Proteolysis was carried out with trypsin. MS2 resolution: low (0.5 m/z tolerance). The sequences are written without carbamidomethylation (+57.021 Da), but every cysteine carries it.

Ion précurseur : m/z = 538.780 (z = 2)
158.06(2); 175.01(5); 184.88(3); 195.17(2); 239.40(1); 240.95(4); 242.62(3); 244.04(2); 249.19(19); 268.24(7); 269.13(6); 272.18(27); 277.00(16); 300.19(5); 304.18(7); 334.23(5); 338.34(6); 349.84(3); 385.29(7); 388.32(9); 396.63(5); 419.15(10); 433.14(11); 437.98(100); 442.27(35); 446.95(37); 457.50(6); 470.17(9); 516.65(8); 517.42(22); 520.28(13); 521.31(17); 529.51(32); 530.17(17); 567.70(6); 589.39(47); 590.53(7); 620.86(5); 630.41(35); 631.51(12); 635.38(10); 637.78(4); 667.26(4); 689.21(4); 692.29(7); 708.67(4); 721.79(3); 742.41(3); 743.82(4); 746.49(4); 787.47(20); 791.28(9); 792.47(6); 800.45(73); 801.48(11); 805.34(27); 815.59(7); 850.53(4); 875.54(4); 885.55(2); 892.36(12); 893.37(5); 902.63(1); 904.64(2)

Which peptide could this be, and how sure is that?
* SPTW(ox)FGIPR, good, 90%

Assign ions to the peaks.
158.06 [y1-NH3] | 175.01 [y1] | 268.24 [b3-H2O] | 272.18 [y2] | 385.29 [y3] | 442.27 [y4] | 446.95 [y7++] | 470.17 [b4-H2O] | 529.51 [prec-H2O++] | 589.39 [y5] | 590.53 [y5 M+1] | 635.38 [b5] | 692.29 [b6] | 787.47 [b7-H2O] | 791.28 [y6] | 805.34 [b7] | 892.36 [y7] | 893.37 [y7 M+1]

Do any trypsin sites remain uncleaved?
None were missed.

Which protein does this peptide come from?
General transcription factor II-I (GTF2I, P78347), residues 620 to 628.